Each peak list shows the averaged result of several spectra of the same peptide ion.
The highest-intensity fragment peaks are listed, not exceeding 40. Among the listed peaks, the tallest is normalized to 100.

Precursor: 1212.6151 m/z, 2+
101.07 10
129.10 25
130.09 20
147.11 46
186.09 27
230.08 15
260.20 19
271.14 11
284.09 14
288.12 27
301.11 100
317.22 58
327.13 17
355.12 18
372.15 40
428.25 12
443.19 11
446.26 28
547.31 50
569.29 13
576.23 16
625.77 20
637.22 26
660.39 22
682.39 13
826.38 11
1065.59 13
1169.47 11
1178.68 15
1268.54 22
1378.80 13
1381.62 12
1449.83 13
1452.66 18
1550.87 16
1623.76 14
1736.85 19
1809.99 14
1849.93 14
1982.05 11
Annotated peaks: 147.11 = y1 +K, 260.20 = y2 +L, 317.22 = y3 +G, 446.26 = y4 +E, 547.31 = y5 +T, 660.39 = y6 +I, 1982.05 = y20, 186.09 = b2 +AN, 301.11 = b3 +D, 372.15 = b4 +A, 443.19 = b5 +A, 637.22 = b7 +GD[+21.9819], 1169.47 = b13, 1268.54 = b14 +V, 1381.62 = b15 +L, 1452.66 = b16 +A, 129.10 = y1-H2O, 130.09 = y1-NH3, 428.25 = y4-H2O, 284.09 = b3-NH3, 355.12 = b4-NH3, 230.08 = ND internal, 271.14 = AQA internal, 288.12 = TEG internal, 101.07 = Imm-Q
Rank 1: ANDAAGDGTTTATVLAQAIITEGLK with a sodium ion in place of a proton (+21.982 Da); the site is not settled
Estimated probability: 99%
Other candidates: nothing close
From protein: Chaperonin GroEL (groEL, P0A6F5)
Protein's organism: Escherichia coli

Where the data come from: Sample from Escherichia coli. Acquired with HCD fragmentation.